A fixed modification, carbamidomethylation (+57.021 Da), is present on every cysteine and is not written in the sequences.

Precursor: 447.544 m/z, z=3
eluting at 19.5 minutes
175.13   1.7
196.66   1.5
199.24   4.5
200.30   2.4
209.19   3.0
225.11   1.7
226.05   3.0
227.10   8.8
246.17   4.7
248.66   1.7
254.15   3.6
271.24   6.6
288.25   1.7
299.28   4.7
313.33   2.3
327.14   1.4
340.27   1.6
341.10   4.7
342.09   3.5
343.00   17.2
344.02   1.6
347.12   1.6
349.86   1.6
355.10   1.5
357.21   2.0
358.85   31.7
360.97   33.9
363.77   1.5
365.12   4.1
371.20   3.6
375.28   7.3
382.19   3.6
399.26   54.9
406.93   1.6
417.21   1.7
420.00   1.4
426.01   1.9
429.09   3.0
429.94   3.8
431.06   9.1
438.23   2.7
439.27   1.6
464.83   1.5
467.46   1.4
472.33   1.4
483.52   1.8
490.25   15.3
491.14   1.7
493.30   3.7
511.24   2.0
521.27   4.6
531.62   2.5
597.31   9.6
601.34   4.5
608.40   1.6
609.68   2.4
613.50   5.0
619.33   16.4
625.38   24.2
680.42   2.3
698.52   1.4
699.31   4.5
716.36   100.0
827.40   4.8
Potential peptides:
- NRQPEPEDEAR (confidence 99%)
Elemental formula: C53H85N19O22
Calculated mass: 1339.6117 Da
Intensity explained: 62%
Bond coverage: 7 of 10
Neutral mass: 1339.610 Da
Interpreted peaks: y(2) 246.17; y(3) 375.28; y(4) 490.25; y(5) 619.33; y(6) 716.36; y(6) 2+ 358.85; b(2) 271.24; b(3) 399.26; b(5) 625.38; b(5) 2+ 313.33; y(5)-H2O 601.34; y(6)-NH3 699.31; y(7)-H2O 827.40; b(2)-NH3 254.15; b(3)-NH3 382.19; a(3) 371.20; y(4) iso1 491.14

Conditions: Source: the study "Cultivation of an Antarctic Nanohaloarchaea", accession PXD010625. Sample details: run type: fraction series; organism: Candidatus Nanohaloarchaeum antarcticus with Halorubrum lacusprofundi (enrichment co-culture); material: cells (whole cell protein extract); extract: SDS-PAGE gel slice, in-gel trypsin digest; fraction: gel slice 95-175 kDa. For digestion, trypsin was used. What were the spectra measured on? Orbitrap Fusion Lumos. MS2 resolution: low (0.5 m/z tolerance).